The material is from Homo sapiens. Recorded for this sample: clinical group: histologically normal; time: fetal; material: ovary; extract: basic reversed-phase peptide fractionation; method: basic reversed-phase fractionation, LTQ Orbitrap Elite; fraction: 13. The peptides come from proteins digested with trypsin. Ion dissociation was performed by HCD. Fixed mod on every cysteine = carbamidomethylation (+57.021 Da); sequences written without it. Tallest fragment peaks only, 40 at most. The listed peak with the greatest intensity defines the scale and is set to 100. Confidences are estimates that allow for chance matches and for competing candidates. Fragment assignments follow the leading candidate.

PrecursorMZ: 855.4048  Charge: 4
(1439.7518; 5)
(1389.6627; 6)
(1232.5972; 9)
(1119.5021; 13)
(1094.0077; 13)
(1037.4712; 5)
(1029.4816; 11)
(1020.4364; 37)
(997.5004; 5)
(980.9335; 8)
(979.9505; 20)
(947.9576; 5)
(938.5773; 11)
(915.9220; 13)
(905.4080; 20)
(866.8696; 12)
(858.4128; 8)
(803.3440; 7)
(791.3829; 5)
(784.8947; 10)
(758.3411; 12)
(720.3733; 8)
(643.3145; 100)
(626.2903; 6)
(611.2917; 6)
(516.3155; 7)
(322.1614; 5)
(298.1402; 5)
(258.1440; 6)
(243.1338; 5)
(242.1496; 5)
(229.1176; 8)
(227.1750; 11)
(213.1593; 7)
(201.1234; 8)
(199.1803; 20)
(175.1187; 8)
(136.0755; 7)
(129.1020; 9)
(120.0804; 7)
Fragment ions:
175.12  y1
643.31  y5
322.16  y5²⁺
758.34  y6
905.41  y7
1020.44  y8
1119.50  y9
1232.60  y10
227.18  b2
720.37  b12²⁺
784.89  b13²⁺
858.41  b14²⁺
915.92  b15²⁺
979.95  b16²⁺
1029.48  b17²⁺
1094.01  b18²⁺
626.29  y5-NH3
199.18  a2
201.12  int(EV-CO)
213.16  int(LV)
229.12  int(EV)
243.13  int(EL)
258.14  int(KE)
120.08  imm F
Peptide: LLPERKEVEETDEM(+15.99)DQVELVDFDPNQER (almost certain, 99%)
Modifications: oxidation on M14 | Elemental formula: C144H228N38O56S | Monoisotopic mass: 3417.5882 Da | Error: +0.6 ppm | Matched intensity: 77% | Bond coverage: 14 of 27 | Protein's organism: Homo sapiens | Measured neutral mass: 3417.590 Da | Residues the ladder does not order: P3-D12, P24-E27